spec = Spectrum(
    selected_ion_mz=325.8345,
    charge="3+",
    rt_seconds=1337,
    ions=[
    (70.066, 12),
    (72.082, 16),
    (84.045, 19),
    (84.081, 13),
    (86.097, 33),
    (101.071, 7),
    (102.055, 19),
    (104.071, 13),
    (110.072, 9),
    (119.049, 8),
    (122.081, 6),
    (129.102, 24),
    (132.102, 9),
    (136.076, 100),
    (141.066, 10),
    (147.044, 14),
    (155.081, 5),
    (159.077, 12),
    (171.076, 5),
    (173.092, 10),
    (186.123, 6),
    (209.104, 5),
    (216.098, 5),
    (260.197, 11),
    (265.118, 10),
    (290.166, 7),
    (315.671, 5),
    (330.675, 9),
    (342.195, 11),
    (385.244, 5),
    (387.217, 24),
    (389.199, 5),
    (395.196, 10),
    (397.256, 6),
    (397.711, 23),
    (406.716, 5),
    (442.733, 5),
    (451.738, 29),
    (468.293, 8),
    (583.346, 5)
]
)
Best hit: YESQAHKL
Confidence: secure, 99%
Mods: none
Theoretical neutral mass: 974.4821 Da
Intensity explained: 56%
Backbone bonds with an ion: 6 of 7
Measured neutral mass: 974.482 Da
Residues whose order the peaks leave open: S3-Q4
Assigned peaks:
Y immonium 136.076
L/I immonium 86.097
y7-H2O++ 397.711
E-H2O immonium 84.045
E immonium 102.055
K-NH3 immonium 84.081
y2+ 260.197
y6++ 342.195
a2+ 265.118
y1+ 132.102
H immonium 110.072
y4+ 468.293
y5-NH3++ 290.166
Q immonium 101.071
y3+ 397.256
y7++ 406.716
SQ internal 216.098
AH internal 209.104

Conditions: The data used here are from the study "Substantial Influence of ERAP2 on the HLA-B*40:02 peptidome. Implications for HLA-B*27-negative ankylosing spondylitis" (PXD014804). Species of origin: Homo sapiens. Sample details: strain: HMy2.C1R transfected with HLA-B*40:02; material: B lymphoblastoid cells; extract: HLA class I-bound peptides (W6/32 immunoaffinity, acid elution). No protease step here; the peptides were measured undigested. Mass spectrometer Q Exactive, fragmentation HCD.